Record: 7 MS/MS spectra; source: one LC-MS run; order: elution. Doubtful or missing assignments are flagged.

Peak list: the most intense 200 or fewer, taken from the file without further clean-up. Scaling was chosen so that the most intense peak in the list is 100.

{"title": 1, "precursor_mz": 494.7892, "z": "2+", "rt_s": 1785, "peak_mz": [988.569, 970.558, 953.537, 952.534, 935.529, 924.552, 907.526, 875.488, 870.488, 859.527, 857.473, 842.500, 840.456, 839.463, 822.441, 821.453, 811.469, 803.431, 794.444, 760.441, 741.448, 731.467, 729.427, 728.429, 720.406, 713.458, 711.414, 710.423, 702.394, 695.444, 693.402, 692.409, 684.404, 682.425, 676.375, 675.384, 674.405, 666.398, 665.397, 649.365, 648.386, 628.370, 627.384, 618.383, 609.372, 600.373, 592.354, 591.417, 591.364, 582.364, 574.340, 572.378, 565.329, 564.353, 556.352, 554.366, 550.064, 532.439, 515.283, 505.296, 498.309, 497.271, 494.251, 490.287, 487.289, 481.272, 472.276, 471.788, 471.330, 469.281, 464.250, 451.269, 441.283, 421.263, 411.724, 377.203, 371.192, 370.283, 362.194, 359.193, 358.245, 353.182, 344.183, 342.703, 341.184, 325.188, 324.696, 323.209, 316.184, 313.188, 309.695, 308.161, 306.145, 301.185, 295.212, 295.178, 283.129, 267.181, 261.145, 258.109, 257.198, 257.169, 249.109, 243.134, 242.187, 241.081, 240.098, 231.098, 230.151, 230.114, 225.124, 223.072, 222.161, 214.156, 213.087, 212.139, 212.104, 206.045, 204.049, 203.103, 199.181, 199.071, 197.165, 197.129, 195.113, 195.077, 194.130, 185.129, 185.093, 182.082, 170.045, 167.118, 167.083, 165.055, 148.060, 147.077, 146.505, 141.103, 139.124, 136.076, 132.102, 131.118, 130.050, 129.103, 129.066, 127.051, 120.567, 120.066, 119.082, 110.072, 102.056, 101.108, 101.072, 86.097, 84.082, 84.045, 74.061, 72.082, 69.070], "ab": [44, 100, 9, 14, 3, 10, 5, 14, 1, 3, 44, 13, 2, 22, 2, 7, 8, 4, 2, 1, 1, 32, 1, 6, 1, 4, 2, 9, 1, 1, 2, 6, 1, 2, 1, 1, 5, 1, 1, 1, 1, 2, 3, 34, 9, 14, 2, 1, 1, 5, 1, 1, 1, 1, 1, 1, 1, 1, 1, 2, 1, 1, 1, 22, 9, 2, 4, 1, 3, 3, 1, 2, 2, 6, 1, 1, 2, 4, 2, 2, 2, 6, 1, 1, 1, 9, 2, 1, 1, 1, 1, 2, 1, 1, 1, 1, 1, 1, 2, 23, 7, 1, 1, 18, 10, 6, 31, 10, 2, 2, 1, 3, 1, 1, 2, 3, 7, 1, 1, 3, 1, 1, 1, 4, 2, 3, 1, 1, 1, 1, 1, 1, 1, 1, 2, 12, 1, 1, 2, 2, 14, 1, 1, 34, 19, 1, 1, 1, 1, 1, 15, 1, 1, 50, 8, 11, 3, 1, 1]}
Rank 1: EQIKKTEL [0.99]
Chemical formula: C43H77N11O15; Species: Homo sapiens; Stretches of unproven order: none
Annotated peaks:
ion	m/z
y1	132.102
y2	261.145
y3	362.194
y4	490.287
y5	618.383
y5++	309.695
y6	731.467
y7	859.527
b2	258.109
b3	371.192
b5	627.384
b6	728.429
b7	857.473
y2-H2O	243.134
y3-H2O	344.183
y4-H2O	472.276
y5-H2O	600.373
y5-NH3++	301.185
y6-H2O	713.458
y7-NH3	842.500
y7-H2O++	421.263
b2-H2O	240.098
b2-NH3	241.081
b3-H2O	353.182
b5-H2O	609.372
b6-H2O	710.423
b7-H2O	839.463
b7-NH3	840.456
a1	102.056
a2	230.114
precursor	988.569
TE-CO internal	203.103
KT-H2O internal	212.139
TE-H2O internal	213.087
KT internal	230.151
TE internal	231.098
IK internal	242.187
KK internal	257.198
KTE-H2O internal	341.184
KKT internal	358.245
KTE internal	359.193
IKK internal	370.283
IKKT internal	471.330
KKTE internal	487.289
Imm-T	74.061
Imm-E-H2O	84.045
Imm-K-NH3	84.082
Imm-L/I	86.097
Imm-Q	101.072
Imm-K	101.108
b6 M+1	729.427

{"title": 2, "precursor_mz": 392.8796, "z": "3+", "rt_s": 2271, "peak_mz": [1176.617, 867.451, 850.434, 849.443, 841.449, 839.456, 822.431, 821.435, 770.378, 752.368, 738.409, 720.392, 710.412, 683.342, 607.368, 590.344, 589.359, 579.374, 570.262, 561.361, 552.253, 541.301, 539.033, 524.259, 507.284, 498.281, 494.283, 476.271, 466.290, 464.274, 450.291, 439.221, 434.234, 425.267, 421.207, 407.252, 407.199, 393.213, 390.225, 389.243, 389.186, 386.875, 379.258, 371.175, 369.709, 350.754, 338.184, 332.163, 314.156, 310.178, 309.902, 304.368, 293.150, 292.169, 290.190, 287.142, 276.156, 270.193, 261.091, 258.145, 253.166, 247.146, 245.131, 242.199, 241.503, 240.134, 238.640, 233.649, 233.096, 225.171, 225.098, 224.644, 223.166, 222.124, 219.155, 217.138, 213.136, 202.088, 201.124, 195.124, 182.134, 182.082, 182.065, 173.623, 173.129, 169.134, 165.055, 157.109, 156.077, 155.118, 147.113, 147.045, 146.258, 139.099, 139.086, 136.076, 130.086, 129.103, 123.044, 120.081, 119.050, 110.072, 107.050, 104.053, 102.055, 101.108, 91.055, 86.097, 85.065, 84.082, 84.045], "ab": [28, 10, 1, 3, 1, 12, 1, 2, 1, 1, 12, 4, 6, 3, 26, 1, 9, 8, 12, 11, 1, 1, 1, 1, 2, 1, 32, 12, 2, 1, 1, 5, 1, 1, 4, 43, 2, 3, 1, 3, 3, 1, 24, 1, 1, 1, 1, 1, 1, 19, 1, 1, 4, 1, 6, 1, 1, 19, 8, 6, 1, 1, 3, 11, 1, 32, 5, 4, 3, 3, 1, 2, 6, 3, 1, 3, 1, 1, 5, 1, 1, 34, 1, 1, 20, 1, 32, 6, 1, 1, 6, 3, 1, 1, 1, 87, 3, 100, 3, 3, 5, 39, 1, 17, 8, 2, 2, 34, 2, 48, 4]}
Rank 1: RIHSLMEKY [0.99]
Chemical formula: C52H85N15O14S; Species: Homo sapiens; Stretches of unproven order: R1-I2
Annotated peaks:
ion	m/z
y1	182.082
y2	310.178
y3	439.221
y4	570.262
y5	683.342
y6	770.378
b2	270.193
b3	407.252
b4	494.283
b5	607.368
b6	738.409
b6++	369.709
b7	867.451
b7++	434.234
b8++	498.281
y2-H2O	292.169
y2-NH3	293.150
y3-H2O	421.207
y4-H2O	552.253
y6-H2O	752.368
b2-NH3	253.166
b3-H2O	389.243
b3-NH3	390.225
b3-H2O++	195.124
b4-H2O	476.271
b4-H2O++	238.640
b5-H2O	589.359
b5-NH3	590.344
b6-H2O	720.392
b7-H2O	849.443
b7-NH3	850.434
a2	242.199
a3	379.258
a4	466.290
a5	579.374
a6	710.412
a7	839.456
precursor-H2O+++	386.875
precursor	1176.617
SL-CO internal	173.129
SL internal	201.124
LM-CO internal	217.138
HS internal	225.098
ME-CO internal	233.096
EK-H2O internal	240.134
LM internal	245.131
EK internal	258.145
ME internal	261.091
SLM-H2O internal	314.156
SLM internal	332.163
IHS internal	338.184
MEK-H2O internal	371.175
MEK internal	389.186
Imm-E-H2O	84.045
Imm-K-NH3	84.082
Imm-L/I	86.097
Imm-K	101.108
Imm-E	102.055
Imm-M	104.053
Imm-H	110.072
Imm-Y	136.076

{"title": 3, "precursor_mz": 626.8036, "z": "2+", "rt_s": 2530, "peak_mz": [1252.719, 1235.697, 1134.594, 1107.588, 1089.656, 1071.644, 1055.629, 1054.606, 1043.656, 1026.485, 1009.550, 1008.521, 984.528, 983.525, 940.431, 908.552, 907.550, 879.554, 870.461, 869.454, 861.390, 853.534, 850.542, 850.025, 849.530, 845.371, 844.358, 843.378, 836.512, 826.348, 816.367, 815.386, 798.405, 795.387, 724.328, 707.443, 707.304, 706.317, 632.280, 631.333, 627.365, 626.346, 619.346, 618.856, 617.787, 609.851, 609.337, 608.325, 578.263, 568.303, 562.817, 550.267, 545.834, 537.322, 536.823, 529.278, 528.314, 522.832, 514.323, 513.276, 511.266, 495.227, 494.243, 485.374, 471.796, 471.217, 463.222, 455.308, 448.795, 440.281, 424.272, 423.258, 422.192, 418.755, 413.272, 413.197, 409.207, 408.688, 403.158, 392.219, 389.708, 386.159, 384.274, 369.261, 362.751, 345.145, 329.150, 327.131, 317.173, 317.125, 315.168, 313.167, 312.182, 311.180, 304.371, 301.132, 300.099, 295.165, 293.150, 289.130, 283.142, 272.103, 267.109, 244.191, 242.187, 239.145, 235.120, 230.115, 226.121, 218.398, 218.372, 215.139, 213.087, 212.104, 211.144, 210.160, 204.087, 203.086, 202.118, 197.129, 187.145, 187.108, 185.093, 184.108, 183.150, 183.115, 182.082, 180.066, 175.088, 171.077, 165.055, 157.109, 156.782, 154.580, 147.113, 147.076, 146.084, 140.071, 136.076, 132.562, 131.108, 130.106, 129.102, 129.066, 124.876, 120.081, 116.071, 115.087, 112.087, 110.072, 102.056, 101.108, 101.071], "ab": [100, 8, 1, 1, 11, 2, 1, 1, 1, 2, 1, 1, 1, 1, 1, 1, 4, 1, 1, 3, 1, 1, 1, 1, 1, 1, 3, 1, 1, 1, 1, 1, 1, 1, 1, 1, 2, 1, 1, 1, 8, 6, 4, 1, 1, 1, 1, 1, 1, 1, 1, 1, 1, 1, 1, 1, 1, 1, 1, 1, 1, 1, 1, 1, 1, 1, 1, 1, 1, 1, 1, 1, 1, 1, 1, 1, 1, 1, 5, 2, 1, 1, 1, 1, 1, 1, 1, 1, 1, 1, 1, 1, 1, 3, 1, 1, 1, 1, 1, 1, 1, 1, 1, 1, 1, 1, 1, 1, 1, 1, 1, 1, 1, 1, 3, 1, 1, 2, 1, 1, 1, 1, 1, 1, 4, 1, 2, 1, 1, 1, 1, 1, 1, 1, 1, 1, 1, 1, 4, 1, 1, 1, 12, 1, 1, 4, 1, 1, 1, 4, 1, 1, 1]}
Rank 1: QTDLHEHPLY [0.60]
Annotated peaks:
ion	m/z
y1	182.082
y2	295.165
y3	392.219
y4	529.278
y6	795.387
b2	230.115
b3	345.145
b6	724.328
b7	861.390
y4-H2O	511.266
b2-H2O	212.104
b2-NH3	213.087
b3-H2O	327.131
b5-NH3	578.263
b6-H2O	706.317
b6-NH3	707.304
b7-H2O	843.378
b7-NH3	844.358
b7-H2O++	422.192
b8-H2O	940.431
b8-NH3++	471.217
a1	101.071
a2	202.118
precursor-H2O++	617.787
Imm-E	102.056
Imm-H	110.072
Imm-Y	136.076

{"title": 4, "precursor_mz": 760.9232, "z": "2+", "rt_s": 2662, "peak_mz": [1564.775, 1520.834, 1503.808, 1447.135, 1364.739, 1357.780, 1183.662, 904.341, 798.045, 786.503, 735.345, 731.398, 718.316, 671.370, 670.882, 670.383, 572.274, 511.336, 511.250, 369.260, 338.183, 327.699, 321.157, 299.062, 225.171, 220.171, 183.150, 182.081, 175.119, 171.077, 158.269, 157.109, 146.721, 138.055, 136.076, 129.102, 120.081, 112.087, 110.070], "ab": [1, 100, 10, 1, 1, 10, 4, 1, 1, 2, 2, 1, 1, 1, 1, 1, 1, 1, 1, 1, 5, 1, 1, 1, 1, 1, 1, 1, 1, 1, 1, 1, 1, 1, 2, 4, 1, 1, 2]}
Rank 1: RIIQFKPGQDRY [0.60]
Annotated peaks:
ion	m/z
y1	182.081
y2	338.183
y6	735.345
y11	1364.739
b4	511.336
b6	786.503
b10	1183.662
b11++	670.383
y2-NH3	321.157
y6-NH3	718.316
precursor	1520.834
Imm-R-NH3	112.087
Imm-F	120.081
Imm-Y	136.076

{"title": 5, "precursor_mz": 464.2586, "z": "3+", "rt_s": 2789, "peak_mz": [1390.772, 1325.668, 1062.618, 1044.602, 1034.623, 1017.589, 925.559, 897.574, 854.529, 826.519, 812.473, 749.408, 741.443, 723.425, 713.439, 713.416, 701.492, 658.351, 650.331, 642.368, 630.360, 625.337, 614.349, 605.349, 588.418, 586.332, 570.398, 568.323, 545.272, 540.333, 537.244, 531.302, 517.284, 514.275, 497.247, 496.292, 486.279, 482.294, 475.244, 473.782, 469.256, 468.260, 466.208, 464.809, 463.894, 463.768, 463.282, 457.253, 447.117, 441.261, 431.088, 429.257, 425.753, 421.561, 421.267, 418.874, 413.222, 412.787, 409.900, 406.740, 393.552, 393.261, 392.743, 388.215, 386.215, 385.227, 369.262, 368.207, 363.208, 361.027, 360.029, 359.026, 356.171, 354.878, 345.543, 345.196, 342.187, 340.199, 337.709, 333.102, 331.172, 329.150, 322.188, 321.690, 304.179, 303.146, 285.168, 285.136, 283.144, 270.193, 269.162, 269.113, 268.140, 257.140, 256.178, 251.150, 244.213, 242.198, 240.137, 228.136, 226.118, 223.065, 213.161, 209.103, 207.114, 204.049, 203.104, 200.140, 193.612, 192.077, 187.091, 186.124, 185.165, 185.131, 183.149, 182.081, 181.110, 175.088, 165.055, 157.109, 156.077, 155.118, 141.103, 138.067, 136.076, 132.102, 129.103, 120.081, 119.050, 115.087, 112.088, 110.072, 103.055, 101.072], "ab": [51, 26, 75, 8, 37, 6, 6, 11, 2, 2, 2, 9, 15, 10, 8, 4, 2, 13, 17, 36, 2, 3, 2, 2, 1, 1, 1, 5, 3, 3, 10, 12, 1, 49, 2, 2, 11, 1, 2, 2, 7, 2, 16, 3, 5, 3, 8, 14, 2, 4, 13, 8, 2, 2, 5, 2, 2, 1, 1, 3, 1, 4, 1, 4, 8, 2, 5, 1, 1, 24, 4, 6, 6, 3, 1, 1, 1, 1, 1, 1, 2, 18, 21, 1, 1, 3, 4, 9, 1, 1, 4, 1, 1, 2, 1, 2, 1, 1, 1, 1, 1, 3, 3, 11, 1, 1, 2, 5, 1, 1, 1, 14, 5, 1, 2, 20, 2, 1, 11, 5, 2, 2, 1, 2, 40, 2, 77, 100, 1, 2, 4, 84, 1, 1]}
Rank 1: RQTAGKVLAHFY [0.99]
Chemical formula: C64H99N19O16; Species: Homo sapiens; Stretches of unproven order: R1-Q2
Annotated peaks:
ion	m/z
y1	182.081
y2	329.150
y3	466.208
y4	537.244
y5	650.331
b2	285.168
b3	386.215
b3++	193.612
b4	457.253
b5	514.275
b6	642.368
b6++	321.690
b7	741.443
b8	854.529
b9	925.559
b10	1062.618
b11++	605.349
b2-NH3	268.140
b3-H2O	368.207
b5-NH3	497.247
b6-NH3	625.337
b7-H2O	723.425
b10-H2O	1044.602
a4	429.257
a5	486.279
a7	713.439
a10	1034.623
AH-CO internal	181.110
LA internal	185.131
VL-CO internal	185.165
GK internal	186.124
AH internal	209.103
VL internal	213.161
HF-CO internal	257.140
HF internal	285.136
LAH internal	322.188
AHF internal	356.171
LAHF internal	469.256
Imm-Q	101.072
Imm-H	110.072
Imm-R-NH3	112.088
Imm-F	120.081
Imm-Y	136.076

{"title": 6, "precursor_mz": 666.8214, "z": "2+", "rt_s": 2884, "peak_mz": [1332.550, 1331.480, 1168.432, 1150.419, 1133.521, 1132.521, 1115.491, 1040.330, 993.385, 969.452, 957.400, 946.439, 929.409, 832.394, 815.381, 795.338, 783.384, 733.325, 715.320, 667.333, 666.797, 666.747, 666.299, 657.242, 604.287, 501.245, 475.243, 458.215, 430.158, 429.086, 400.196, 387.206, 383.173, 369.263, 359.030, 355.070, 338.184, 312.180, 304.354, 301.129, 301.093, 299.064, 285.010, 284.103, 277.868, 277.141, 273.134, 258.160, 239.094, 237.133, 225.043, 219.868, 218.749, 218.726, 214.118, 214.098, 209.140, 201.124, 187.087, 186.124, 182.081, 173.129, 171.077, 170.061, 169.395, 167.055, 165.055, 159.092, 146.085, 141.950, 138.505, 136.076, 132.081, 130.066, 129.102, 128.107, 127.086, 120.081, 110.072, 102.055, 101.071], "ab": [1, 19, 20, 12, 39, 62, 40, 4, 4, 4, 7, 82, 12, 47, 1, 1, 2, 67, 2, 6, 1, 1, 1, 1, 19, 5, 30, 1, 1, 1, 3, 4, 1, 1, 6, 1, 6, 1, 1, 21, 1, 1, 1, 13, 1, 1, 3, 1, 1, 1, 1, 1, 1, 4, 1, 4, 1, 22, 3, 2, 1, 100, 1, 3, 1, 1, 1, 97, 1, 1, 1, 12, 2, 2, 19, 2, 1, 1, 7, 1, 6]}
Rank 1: TVWNVEEHRY [0.99]
Chemical formula: C60H85N17O18; Species: Homo sapiens; Stretches of unproven order: T1-V2
Annotated peaks:
ion	m/z
y1	182.081
y2	338.184
y3	475.243
y4	604.287
y5	733.325
y6	832.394
y7	946.439
y8	1132.521
b2	201.124
b3	387.206
b4	501.245
y3-NH3	458.215
y5-H2O	715.320
y6-NH3	815.381
y7-NH3	929.409
y8-NH3	1115.491
a2	173.129
NV-CO internal	186.124
NV internal	214.118
WN-CO internal	273.134
WN internal	301.129
VWN internal	400.196
Imm-E	102.055
Imm-H	110.072
Imm-Y	136.076
Imm-W	159.092
y8 M+1	1133.521

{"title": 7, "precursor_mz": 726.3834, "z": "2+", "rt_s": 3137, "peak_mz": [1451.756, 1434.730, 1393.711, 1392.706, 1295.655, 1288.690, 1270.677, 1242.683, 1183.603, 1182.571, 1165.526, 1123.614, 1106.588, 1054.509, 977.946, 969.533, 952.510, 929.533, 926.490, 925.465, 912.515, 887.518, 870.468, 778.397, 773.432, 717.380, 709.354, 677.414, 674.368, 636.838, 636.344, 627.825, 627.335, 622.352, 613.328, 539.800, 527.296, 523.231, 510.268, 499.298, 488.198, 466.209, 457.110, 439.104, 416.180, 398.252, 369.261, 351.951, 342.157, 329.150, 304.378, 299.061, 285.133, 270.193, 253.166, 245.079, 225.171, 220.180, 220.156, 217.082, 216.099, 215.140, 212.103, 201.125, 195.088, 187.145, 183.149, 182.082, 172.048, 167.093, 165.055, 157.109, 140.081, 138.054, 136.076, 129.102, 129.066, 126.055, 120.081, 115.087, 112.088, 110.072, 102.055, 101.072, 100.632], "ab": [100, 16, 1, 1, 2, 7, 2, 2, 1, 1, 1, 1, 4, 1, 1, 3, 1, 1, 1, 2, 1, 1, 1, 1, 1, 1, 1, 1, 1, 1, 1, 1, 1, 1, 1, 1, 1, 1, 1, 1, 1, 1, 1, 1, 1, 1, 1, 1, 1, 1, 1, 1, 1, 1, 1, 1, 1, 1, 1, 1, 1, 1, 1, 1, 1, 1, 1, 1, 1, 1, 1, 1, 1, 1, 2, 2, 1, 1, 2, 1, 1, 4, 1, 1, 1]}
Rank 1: RIQEFVRGHFY [0.90]
Chemical formula: C68H98N20O16; Species: Homo sapiens; Stretches of unproven order: none
Annotated peaks:
ion	m/z
y1	182.082
y2	329.150
y3	466.209
y4	523.231
y6	778.397
y7	925.465
y8	1054.509
y9	1182.571
y10	1295.655
b2	270.193
b3	398.252
b4	527.296
b5	674.368
b6	773.432
b7	929.533
b9	1123.614
b10	1270.677
b2-NH3	253.166
b4-NH3	510.268
b7-NH3	912.515
b8-NH3	969.533
b9-NH3	1106.588
b10-NH3++	627.335
a4	499.298
a10	1242.683
precursor-H2O++	717.380
precursor	1451.756
Imm-Q	101.072
Imm-E	102.055
Imm-H	110.072
Imm-R-NH3	112.088
Imm-F	120.081
Imm-Y	136.076

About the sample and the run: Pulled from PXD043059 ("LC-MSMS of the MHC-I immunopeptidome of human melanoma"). The sample under study is from Homo sapiens. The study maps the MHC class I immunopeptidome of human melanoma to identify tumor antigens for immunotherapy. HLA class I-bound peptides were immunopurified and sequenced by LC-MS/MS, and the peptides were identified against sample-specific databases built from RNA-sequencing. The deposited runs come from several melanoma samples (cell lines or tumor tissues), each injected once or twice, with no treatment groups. Sample details: extract: MHC class I immunoprecipitated peptides. No protease step here; the peptides were measured undigested. The instrument in this experiment was orbitrap.